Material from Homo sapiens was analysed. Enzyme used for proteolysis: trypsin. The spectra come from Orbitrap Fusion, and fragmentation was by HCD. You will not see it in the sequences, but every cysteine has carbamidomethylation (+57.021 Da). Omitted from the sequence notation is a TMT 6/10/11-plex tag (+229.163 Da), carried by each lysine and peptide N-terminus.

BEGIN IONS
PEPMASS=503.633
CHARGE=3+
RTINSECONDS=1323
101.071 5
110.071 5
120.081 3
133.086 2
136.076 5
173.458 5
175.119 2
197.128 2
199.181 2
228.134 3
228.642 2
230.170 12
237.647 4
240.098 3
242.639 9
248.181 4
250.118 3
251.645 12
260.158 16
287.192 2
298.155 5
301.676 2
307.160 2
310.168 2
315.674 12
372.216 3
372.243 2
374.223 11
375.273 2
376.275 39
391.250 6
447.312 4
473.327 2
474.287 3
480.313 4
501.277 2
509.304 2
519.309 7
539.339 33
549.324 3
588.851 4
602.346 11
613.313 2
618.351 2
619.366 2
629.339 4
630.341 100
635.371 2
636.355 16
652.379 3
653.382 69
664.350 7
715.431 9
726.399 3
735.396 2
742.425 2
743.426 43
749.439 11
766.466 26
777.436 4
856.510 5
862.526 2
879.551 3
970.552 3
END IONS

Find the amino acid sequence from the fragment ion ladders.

Neutral precursor mass: 1507.877 Da, from m/z 503.633 at charge 3+.

With water plus a proton (19.018) as the starting point, the y ladder from the C-terminus reads:
y1 376.275: +357.257 = K(+229.16)
y2 539.339: +163.064 = Y
y3 653.382: +114.043 = N
y4 766.466: +113.084 = L/I
y5 879.551: +113.085 = L/I
What remains between the final y ion and the whole peptide (MH+)? 629.33 = residues not identified by this step

b-ion ladder, read starting at the N-terminus, from a single proton (1.007):
b1 287.192: +286.185 = G with the terminal +229.16
b2 374.223: +87.031 = S
b4 630.341: +256.118 = a gap consistent with Q + Q
b5 743.426: +113.085 = L/I
b6 856.510: +113.084 = L/I
b7 970.552: +114.042 = N
From: last b ion; to: whole peptide (MH+ - H2O); difference: 520.32 = a gap (could be K(+229.16) + Y, in either order)

Result: GS[gap 256.118]LLNYK, incomplete where a mass is shown. Leu and Ile weigh the same, so both are written L.

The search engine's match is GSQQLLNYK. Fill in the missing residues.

- QQ: calculated 256.117, observed 256.118
Whole peptide: calculated 1507.876 Da, measured 1507.877.

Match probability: 0.99
Peak assignments: imm. Q = 101.071; imm. Y = 136.076; int(LN) = 228.134; tag ion = 230.170; b1 = 287.192; b2 = 374.223; y1 = 376.275; a3 = 474.287; y2 = 539.339; a4 = 602.346; b4-NH3 = 613.313; b4 = 630.341; y3-H2O = 635.371; y3-NH3 = 636.355; y3 = 653.382; a5 = 715.431; b5-NH3 = 726.399; b5 = 743.426; y4-NH3 = 749.439; y4 = 766.466; b6 = 856.510; y5-NH3 = 862.526; y5 = 879.551; b7 = 970.552